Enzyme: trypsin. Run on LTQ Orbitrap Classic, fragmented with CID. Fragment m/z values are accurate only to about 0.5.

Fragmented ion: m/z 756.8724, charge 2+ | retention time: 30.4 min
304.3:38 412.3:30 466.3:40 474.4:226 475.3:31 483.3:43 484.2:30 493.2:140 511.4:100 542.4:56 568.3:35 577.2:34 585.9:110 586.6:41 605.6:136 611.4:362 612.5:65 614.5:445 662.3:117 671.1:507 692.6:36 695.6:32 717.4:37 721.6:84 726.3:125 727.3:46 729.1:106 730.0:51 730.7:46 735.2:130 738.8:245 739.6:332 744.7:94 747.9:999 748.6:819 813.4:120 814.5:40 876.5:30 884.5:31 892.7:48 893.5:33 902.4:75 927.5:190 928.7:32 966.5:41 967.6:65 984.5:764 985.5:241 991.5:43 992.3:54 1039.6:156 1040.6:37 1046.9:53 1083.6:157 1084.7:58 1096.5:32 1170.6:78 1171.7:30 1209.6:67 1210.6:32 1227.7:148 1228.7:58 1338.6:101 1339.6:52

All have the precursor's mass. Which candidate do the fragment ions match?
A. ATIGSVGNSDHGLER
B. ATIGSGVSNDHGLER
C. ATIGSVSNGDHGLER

Final answer: A, ATIGSVGNSDHGLER. Matched b and y fragment ions: 23 for A, 20 for B and 21 for C.

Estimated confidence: 99%
Assignments:
- precursor-H2O²⁺, 747.9
- y9, 984.5
- y13²⁺, 671.1
- y12²⁺, 614.5
- y5, 611.4
- y9 13C, 985.5
- y4, 474.4
- y8, 927.5
- y10, 1083.6
- b11, 1039.6
- y12, 1227.7
- y9²⁺, 493.2
- b13²⁺ or y12-H2O²⁺, 605.6
- y6, 726.3
- y7, 813.4
- y11²⁺, 585.9
- b14, 1338.6
- b6-H2O, 511.4
- y14²⁺, 721.6
- y11, 1170.6
- b10, 902.4
- y9-NH3, 967.6
- y5 13C, 612.5
- y10 13C, 1084.7
- y12 13C, 1228.7
- y10²⁺, 542.4
- b14 13C, 1339.6
- y6 13C, 727.3
- y9-H2O, 966.5
- y7 13C, 814.5
- y2, 304.3
- b11 13C, 1040.6
- b12, 1096.5
- y8 13C, 928.7
- b10-H2O, 884.5
- y4 13C, 475.3
- y11 13C, 1171.7
- b5-H2O, 412.3